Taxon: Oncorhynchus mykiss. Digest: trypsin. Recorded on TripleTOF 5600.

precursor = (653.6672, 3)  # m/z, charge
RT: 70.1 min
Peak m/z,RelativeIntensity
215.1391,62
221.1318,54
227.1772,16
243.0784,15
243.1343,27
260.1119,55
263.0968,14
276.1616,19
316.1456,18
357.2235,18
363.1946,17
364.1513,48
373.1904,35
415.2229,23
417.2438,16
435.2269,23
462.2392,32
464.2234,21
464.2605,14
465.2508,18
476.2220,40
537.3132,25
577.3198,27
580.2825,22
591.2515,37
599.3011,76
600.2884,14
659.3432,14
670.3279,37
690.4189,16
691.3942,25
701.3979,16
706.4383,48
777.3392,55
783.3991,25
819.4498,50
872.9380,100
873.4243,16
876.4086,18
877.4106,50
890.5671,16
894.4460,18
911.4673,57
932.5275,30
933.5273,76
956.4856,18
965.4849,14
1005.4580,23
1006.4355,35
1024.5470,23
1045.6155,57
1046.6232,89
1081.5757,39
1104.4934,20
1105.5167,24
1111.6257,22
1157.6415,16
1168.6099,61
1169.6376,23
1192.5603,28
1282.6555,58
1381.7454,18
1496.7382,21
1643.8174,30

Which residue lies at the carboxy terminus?
Lysine (K)

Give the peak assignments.
  462.2392 y(3) +WEK
  599.3011 y(4) +H
  670.3279 y(5) +A
  911.4673 y(7) +QL
  1024.5470 y(8) +L
  1081.5757 y(9) +G
  1168.6099 y(10) +S
  1282.6555 y(11) +N
  1381.7454 y(12) +V
  1496.7382 y(13) +D
  1643.8174 y(14) +F
  872.9380 y(15)++ +T
  215.1391 b(2) +TL
  894.4460 y(7)-NH3
  659.3432 b(6)-H2O
  364.1513 int. TFD

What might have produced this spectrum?
TLTFDVNSGLQLAHWEK
How sure: 99%